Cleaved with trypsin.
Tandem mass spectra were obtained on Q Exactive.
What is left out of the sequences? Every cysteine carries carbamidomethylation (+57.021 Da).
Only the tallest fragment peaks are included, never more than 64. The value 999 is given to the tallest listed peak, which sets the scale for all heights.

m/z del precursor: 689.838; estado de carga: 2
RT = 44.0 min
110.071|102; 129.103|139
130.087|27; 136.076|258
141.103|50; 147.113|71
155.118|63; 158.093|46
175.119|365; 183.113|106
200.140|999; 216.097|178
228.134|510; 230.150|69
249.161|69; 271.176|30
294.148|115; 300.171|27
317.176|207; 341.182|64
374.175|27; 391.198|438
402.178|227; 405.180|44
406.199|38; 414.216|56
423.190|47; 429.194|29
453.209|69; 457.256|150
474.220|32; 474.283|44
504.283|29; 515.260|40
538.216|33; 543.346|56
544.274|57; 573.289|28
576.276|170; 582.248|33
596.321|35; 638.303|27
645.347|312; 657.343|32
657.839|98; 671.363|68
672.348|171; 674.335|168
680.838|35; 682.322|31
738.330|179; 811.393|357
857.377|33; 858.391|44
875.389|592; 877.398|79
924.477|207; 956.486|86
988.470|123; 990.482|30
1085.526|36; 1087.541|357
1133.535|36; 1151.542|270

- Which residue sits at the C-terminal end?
  Residue: lysine (K).

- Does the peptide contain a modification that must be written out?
  Yes. Reportable: oxidation on M10.

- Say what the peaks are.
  {"110.071": "imm H", "129.103": "y1-H2O", "130.087": "y1-NH3", "136.076": "imm Y", "147.113": "y1", "200.140": "a2", "228.134": "b2", "230.150": "y2-CH4SO", "294.148": "y2", "374.175": "b3-NH3", "391.198": "b3", "405.180": "y3-H2O", "414.216": "int. YIH", "423.190": "y3", "429.194": "y7-H2O(2+)", "453.209": "int. HTVD", "474.220": "y4-CH4SO", "504.283": "b4", "515.260": "int. YIHT", "538.216": "y4", "544.274": "y9-CH4SO(2+)", "573.289": "y5-CH4SO", "576.276": "y9(2+)", "657.839": "precursor-CH4SO(2+)", "674.335": "y6-CH4SO", "680.838": "precursor-H2O(2+)", "738.330": "y6", "811.393": "y7-CH4SO", "857.377": "y7-H2O", "875.389": "y7", "924.477": "y8-CH4SO", "956.486": "b8", "988.470": "y8", "1085.526": "b9", "1087.541": "y9-CH4SO", "1133.535": "y9-H2O", "1151.542": "y9"}

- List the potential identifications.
  NIYIHTVDEM[Oxidation]K
Estimated probability: 99%

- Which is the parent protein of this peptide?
  Male fertility factor kl3 (kl-3, A8Y5B7), residues 443 to 453.

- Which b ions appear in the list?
  b2, b3, b4, b8 and b9.